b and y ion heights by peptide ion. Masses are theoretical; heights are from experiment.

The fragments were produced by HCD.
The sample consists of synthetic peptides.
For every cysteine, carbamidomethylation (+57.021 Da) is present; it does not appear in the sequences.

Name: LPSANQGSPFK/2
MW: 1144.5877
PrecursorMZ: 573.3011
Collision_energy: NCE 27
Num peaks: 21
147.113 3 y1
211.144 6 b2
294.181 1 y2
298.176 2 b3
369.213 1 b4
389.198 1 y7^2
391.234 7 y3
468.233 1 y9^2
478.266 1 y4
483.256 1 b5
516.759 100 y10^2
535.287 4 y5
611.315 1 b6
663.346 3 y6
668.336 1 b7
755.368 2 b8
777.389 6 y7
848.426 6 y8
935.458 24 y9
999.489 1 b10
1032.511 9 y10

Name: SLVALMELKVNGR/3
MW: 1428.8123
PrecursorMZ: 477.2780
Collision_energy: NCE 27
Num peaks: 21
175.119 1 y1
201.123 27 b2
232.140 1 y2
287.177 1 y5^2
300.192 5 b3
343.719 2 y6^2
346.183 3 y3
371.229 2 b4
408.240 2 y7^2
445.252 8 y4
473.761 15 y8^2
530.303 25 y9^2
565.821 59 y10^2
573.347 9 y5
615.353 100 b6
615.355 100 y11^2
671.897 1 y12^2
686.431 8 y6
815.473 9 y7
946.514 6 y8
1059.598 2 y9

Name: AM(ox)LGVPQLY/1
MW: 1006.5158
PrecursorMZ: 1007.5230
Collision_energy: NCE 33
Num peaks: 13
182.081 4 y1
219.080 14 b2
295.165 4 y2
332.164 6 b3
389.185 22 b4
423.224 5 y3
488.254 13 b5
520.277 100 y4
585.307 1 b6
619.345 2 y5
713.365 2 b7
789.451 1 y7
826.449 2 b8

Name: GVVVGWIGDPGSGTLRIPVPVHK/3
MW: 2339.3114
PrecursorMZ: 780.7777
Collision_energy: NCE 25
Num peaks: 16
147.113 5 y1
157.097 5 b2
256.166 45 b3
355.234 14 b4
412.255 10 b5
480.293 4 y4
598.335 20 b6
711.419 17 b7
729.433 69 y14^2
786.946 6 y15^2
815.457 95 y16^2
871.999 56 y17^2
883.467 3 b9
965.039 40 y18^2
993.550 100 y19^2
1043.084 16 y20^2

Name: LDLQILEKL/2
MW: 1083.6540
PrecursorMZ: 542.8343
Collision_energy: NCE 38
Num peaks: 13
132.102 12 y1
229.118 100 b2
260.197 99 y2
342.202 28 b3
372.237 3 y6^2
389.239 41 y3
470.261 50 b4
502.324 53 y4
583.345 17 b5
615.408 45 y5
743.466 19 y6
856.550 22 y7
971.577 25 y8

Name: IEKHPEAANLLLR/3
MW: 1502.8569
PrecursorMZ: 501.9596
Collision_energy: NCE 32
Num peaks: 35
175.119 27 y1
201.147 2 y3^2
243.134 27 b2
254.648 1 b4^2
257.689 2 y4^2
288.203 34 y2
303.174 2 b5^2
314.711 1 y5^2
367.695 23 b6^2
371.229 4 b3
401.287 74 y3
403.214 17 b7^2
438.732 10 b8^2
495.754 13 b9^2
498.795 56 y9^2
508.288 14 b4
514.371 47 y4
552.296 6 b10^2
567.325 56 y10^2
605.341 1 b5
608.838 1 b11^2
628.414 52 y5
631.372 18 y11^2
695.894 51 y12^2
699.451 30 y6
734.383 3 b6
770.488 56 y7
805.420 4 b7
876.457 6 b8
899.531 19 y8
990.500 10 b9
996.584 100 y9
1103.584 2 b10
1133.643 3 y10
1216.668 1 b11

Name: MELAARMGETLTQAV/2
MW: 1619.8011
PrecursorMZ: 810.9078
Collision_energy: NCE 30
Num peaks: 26
118.086 19 y1
189.123 21 y2
261.090 100 b2
317.182 19 y3
374.174 46 b3
418.230 18 y4
445.212 13 b4
495.231 12 b9^2
545.755 43 b10^2
588.806 7 y11^2
602.297 10 b11^2
652.820 41 b12^2
672.350 30 b6
716.850 12 b13^2
752.368 42 b14^2
803.390 15 b7
860.412 17 b8
989.454 58 b9
1090.502 50 b10
1105.567 7 y10
1176.604 27 y11
1203.586 85 b11
1247.641 12 y12
1304.634 52 b12
1360.725 11 y13
1432.692 20 b13

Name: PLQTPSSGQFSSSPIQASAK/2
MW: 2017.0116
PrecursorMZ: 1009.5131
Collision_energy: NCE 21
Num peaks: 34
147.113 7 y1
211.144 7 b2
218.150 7 y2
305.182 19 y3
339.203 56 b3
376.219 18 y4
440.250 100 b4
504.278 17 y5
537.303 6 b5
624.335 7 b6
711.367 8 b7
714.414 31 y7
768.389 4 b8
789.892 46 y16^2
801.446 16 y8
840.415 24 y17^2
888.479 13 y9
896.447 18 b9
904.445 50 y18^2
960.987 10 y19^2
975.511 23 y10
1043.516 14 b10
1122.579 17 y11
1130.548 5 b11
1217.580 9 b12
1250.638 6 y12
1304.612 15 b13
1307.659 16 y13
1394.691 11 y14
1514.749 5 b15
1578.776 81 y16
1642.807 4 b16
1679.823 24 y17
1713.844 4 b17

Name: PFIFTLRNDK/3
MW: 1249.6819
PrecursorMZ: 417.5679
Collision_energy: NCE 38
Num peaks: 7
147.113 44 y1
245.128 43 b2
376.183 12 y3
447.246 27 y7^2
645.368 23 y5
746.416 68 y6
893.484 100 y7

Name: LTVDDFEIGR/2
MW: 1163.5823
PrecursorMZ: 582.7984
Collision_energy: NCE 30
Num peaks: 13
175.119 3 y1
215.139 34 b2
232.140 7 y2
345.224 12 y3
429.234 3 b4
474.267 12 y4
475.733 3 y8^2
526.256 2 y9^2
621.336 28 y5
736.362 37 y6
851.389 100 y7
950.458 100 y8
1051.505 32 y9

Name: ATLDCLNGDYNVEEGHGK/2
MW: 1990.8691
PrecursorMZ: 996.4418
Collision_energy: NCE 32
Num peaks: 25
147.113 4 y1
173.092 43 b2
204.134 26 y2
286.176 8 b3
341.193 34 y3
398.215 66 y4
401.203 34 b4
527.257 54 y5
561.234 20 b5
656.300 85 y6
674.318 10 b6
755.368 36 y7
796.344 5 y14^2
853.857 8 y15^2
869.411 39 y8
910.399 4 y16^2
960.409 6 b9
1032.474 56 y9
1147.501 23 y10
1204.523 81 y11
1318.566 100 y12
1336.584 3 b12
1431.650 37 y13
1591.681 14 y14
1706.708 10 y15

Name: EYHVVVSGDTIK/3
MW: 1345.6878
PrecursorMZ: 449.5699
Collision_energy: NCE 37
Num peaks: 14
147.113 34 y1
260.197 24 y2
310.666 1 y6^2
361.245 22 y3
364.192 1 b6^2
430.172 100 b3
476.271 11 y4
529.241 40 b4
533.293 32 y5
620.325 68 y6
628.309 15 b5
719.393 11 y7
727.377 1 b6
818.462 2 y8

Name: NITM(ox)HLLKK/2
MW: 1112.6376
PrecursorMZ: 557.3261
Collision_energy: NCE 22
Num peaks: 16
147.113 39 y1
228.134 40 b2
275.208 17 y2
329.182 6 b3
388.292 10 y3
443.763 53 y7^2
484.273 9 b8^2
500.305 13 y8^2
501.376 7 y4
613.276 6 b5
638.435 11 y5
726.360 14 b6
785.470 10 y6
839.444 32 b7
886.518 100 y7
967.539 24 b8

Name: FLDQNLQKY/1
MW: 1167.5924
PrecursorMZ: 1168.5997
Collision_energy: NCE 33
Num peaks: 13
261.160 42 b2
310.176 57 y2
376.187 46 b3
438.235 22 y3
504.245 43 b4
551.319 28 y4
618.288 100 b5
665.362 33 y5
731.372 90 b6
793.420 23 y6
859.431 21 b7
908.447 24 y7
987.526 8 b8